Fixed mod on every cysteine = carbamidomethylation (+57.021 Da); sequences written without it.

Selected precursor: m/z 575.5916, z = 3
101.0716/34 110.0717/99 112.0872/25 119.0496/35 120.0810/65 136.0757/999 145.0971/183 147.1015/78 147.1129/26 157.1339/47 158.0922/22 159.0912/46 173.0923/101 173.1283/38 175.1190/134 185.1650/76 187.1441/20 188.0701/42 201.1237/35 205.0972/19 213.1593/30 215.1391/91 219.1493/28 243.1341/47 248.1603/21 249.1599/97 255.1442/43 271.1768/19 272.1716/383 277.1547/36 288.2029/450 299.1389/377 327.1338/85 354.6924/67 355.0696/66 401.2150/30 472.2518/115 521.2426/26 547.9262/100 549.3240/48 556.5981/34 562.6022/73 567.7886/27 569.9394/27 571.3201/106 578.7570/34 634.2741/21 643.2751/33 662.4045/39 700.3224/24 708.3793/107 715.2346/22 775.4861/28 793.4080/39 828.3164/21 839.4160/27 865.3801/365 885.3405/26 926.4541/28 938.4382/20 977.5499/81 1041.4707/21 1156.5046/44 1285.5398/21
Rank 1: YYLEDDSMHVAEPR (prob. 0.99)
PTMs: none | Calculated mass: 1723.7512 Da | Cleavages seen: 12 of 13 | Precursor neutral mass: 1723.753 Da | Cleavage: one end was not made by the enzyme | Order taken from the database: none
Peak labels:
  110.0717 imm H
  112.0872 imm R-NH3
  136.0757 imm Y
  158.0922 y_1-NH3
  175.1190 y_1
  215.1391 internal-LE-CO
  243.1341 internal-LE
  255.1442 y_2-NH3
  272.1716 y_2
  277.1547 y_5-H2O 2+
  299.1389 a_2
  327.1338 b_2
  354.6924 y_6 2+
  401.2150 y_3
  472.2518 y_4
  521.2426 y_9 2+
  571.3201 y_5
  578.7570 y_10 2+
  634.2741 y_11-H2O 2+
  643.2751 y_11 2+
  708.3793 y_6
  839.4160 y_7
  926.4541 y_8
  1041.4707 y_9
  1156.5046 y_10
  1285.5398 y_11

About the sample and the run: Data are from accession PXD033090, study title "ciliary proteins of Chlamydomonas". Sampled organism(s): Chlamydomonas reinhardtii. Sample details: strain: 21gr (CC-1690, mt+); genotype: wild type; material: cilia. Proteins were subjected to digestion with trypsin. The spectra come from Q Exactive HF, and fragmentation was by HCD.